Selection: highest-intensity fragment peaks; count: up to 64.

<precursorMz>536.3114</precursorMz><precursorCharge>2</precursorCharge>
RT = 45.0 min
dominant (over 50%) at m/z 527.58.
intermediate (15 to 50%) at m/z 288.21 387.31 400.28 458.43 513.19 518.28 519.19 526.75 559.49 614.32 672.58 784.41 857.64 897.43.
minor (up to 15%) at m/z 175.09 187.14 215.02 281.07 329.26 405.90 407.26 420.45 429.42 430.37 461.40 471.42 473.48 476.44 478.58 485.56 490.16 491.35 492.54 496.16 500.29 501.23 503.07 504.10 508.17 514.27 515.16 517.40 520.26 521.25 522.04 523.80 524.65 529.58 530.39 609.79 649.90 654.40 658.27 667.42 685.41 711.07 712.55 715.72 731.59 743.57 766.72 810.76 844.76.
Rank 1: DVNALTAVIR
Estimated probability: 0.99
Chemical formula: C46H82N14O15
Backbone bonds with an ion: 8 of 9
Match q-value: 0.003
Protein match: Ankyrin repeat domain-containing protein 55 (ANKRD55, Q3KP44)
Residues: 39-48
Species: Homo sapiens
Measured neutral mass: 1070.608 Da
Assignments:
mz,ion
175.09,y1
187.14,a2
215.02,b2
288.21,y2
329.26,b3
387.31,y3
400.28,b4
429.42,y8^2+
458.43,y4
496.16,b5-17
513.19,b5
514.27,b5 isotope
527.58,prec-18^2+
559.49,y5
614.32,b6
654.40,y6-18
667.42,b7-18
672.58,y6
685.41,b7
743.57,y7
784.41,b8
857.64,y8
897.43,b9

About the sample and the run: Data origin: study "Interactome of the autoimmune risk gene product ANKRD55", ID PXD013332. Source species: Homo sapiens. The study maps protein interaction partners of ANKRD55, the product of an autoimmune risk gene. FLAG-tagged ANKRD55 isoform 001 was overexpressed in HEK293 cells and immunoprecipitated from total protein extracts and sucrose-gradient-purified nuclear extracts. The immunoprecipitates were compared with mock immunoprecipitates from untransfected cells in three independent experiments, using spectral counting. Sample conditions: strain: HEK293; material: cells; genotype: overexpression of FLAG-ANKRD55 isoform 001; extract: total protein extract, FLAG immunoprecipitate; method: nanoLC-MS/MS, LTQ Orbitrap XL, DDA CID. Enzyme used for proteolysis: trypsin. Fragmentation = CID. Fragment masses are of low resolution, good to about 0.5 m/z.